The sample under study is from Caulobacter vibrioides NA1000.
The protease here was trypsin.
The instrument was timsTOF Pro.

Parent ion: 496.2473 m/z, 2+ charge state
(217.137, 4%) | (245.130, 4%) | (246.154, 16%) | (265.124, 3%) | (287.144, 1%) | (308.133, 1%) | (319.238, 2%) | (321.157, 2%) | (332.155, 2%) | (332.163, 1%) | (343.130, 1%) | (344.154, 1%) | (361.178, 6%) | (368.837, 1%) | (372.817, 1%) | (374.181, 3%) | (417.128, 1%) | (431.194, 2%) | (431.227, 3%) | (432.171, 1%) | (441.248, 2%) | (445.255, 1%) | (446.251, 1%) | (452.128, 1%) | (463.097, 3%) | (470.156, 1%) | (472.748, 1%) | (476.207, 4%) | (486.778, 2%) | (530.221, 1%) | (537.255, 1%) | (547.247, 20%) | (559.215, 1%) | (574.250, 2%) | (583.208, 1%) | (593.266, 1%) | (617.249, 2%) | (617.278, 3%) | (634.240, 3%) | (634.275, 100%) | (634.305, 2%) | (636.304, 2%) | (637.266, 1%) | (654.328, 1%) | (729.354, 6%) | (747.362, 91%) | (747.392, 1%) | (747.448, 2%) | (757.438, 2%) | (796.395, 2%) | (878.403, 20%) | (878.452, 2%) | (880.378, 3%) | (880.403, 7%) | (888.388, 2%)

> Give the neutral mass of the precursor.
Neutral mass = 2 × (m/z − 1.00728) = 990.480 Da.

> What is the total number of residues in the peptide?
9 amino acid residues.

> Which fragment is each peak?
a2: 217.137
b2: 245.130
y2: 246.154
y5-H2O(2+): 265.124
MIS internal: 332.163
y3-NH3: 344.154
y3: 361.178
y7(2+): 374.181
y8-NH3(2+): 431.194
b4: 445.255
y4: 476.207
y5-NH3: 530.221
y5: 547.247
y6-NH3: 617.249
y6: 634.275
y7-H2O: 729.354
y7: 747.362
y8: 878.403

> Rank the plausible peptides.
#1 IMISADDAR (prob. 0.99)